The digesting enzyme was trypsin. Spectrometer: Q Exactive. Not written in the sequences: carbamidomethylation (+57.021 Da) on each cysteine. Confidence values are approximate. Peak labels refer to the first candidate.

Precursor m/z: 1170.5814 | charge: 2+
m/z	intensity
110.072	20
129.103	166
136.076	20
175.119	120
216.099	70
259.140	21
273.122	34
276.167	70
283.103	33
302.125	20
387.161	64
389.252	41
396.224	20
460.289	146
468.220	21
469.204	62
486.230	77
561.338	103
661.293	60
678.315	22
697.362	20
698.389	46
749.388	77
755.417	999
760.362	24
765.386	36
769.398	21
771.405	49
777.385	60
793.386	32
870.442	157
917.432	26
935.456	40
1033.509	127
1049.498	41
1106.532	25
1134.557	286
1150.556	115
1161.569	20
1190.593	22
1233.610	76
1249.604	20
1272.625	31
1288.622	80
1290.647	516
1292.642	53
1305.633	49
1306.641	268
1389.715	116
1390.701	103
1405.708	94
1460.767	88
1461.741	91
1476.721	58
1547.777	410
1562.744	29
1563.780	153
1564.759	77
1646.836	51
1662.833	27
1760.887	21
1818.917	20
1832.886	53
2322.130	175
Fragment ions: none made
Best candidate: unidentified
Neutral mass: 2339.148 Da